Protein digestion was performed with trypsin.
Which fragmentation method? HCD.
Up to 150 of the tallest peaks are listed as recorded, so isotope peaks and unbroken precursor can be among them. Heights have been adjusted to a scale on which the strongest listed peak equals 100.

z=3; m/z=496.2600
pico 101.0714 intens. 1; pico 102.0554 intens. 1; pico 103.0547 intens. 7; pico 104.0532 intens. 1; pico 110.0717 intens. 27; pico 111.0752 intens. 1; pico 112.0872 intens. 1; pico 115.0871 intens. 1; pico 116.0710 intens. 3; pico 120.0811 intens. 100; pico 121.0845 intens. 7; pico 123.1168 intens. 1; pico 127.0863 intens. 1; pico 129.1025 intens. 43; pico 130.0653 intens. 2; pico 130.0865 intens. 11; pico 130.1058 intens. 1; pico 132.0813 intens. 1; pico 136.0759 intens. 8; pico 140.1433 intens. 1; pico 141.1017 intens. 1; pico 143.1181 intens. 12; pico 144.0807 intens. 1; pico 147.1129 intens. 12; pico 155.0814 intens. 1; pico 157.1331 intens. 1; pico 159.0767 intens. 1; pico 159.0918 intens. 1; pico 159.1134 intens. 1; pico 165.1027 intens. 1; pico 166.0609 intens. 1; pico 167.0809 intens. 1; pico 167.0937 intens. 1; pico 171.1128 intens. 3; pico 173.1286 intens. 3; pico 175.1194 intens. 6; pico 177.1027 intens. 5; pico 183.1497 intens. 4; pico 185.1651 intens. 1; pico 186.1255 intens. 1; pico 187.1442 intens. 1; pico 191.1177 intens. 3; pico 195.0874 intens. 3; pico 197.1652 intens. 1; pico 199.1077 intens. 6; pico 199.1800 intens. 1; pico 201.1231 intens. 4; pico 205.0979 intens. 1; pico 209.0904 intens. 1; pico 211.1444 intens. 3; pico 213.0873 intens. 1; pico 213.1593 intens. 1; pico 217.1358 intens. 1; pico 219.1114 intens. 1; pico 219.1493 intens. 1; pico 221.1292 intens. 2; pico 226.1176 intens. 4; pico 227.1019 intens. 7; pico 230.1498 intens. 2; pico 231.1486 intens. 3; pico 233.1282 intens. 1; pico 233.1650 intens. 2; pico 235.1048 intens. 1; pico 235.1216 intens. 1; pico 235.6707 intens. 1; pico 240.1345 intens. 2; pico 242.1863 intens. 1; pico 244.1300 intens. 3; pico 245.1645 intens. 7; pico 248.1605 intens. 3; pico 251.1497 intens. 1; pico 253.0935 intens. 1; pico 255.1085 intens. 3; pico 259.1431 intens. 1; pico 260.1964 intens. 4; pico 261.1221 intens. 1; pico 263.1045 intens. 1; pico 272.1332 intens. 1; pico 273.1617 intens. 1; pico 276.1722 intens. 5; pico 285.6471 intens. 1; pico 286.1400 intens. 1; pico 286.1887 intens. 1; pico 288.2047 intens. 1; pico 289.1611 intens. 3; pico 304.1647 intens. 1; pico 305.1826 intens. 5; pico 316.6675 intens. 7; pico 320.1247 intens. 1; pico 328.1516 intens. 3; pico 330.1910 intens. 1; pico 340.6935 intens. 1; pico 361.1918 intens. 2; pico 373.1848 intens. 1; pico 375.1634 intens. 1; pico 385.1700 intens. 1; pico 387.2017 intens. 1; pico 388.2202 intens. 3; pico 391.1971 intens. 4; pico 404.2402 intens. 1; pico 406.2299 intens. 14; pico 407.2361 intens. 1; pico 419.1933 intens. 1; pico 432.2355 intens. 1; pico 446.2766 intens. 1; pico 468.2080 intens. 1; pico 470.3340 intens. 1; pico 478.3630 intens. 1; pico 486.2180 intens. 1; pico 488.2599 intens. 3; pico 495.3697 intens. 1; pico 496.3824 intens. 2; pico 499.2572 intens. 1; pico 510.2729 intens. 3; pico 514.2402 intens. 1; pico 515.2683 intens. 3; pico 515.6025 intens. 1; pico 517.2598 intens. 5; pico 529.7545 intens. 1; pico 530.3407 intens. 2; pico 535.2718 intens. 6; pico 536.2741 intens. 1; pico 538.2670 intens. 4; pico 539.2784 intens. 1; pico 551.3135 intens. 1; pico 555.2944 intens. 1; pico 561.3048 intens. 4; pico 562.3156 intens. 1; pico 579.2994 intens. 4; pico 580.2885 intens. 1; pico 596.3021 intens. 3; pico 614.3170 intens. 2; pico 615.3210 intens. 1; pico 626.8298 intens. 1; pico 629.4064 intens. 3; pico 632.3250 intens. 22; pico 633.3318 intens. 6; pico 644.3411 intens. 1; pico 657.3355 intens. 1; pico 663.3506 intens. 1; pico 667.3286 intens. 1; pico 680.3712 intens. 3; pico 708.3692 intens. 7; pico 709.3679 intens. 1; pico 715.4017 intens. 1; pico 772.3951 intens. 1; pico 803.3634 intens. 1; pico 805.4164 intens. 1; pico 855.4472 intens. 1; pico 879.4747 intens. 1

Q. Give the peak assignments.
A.
y_1 +K	147.1129
y_2 +T	248.1605
y_3 +G	305.1826
y_4 +T	406.2299
y_5 +E	535.2718
y_6 +P	632.3250
y_6++	316.6675
b_2 +GL	171.1128
b_4 +FK	446.2766
b_5 +D	561.3048
b_6 +F	708.3692
b_7 +F	855.4472
y_1-H2O	129.1025
y_1-NH3	130.0865
y_2-H2O	230.1498
y_2-NH3++	116.0710
y_4-H2O	388.2202
y_5-H2O	517.2598
y_6-H2O	614.3170
a_2	143.1181
internal TG	159.0767
internal PE-CO	199.1077
internal PE-H2O	209.0904
internal PE	227.1019
internal KD	244.1300
internal DF	263.1045
internal FK	276.1722
internal PET	328.1516
internal PETG	385.1700
internal FKD	391.1971
internal PETGT	486.2180
internal FKDF	538.2670
imm(E)	102.0554
imm(F)	120.0811
imm(F) 13C	121.0845
y_1-H2O 13C	130.1058
y_4 13C	407.2361
y_5 13C	536.2741
y_6-H2O 13C	615.3210
y_6 13C	633.3318
b_6 13C	709.3679

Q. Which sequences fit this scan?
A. GLFKDFFPETGTK (99%)

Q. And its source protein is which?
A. Tyrosine--tRNA ligase, mitochondrial (YARS2, Q9Y2Z4), residues 46 to 58.

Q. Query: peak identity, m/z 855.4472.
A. Ion: b_7. m/z: 855.4472. Corresponds to the first 7 residues (GLFKDFF), charge 1+.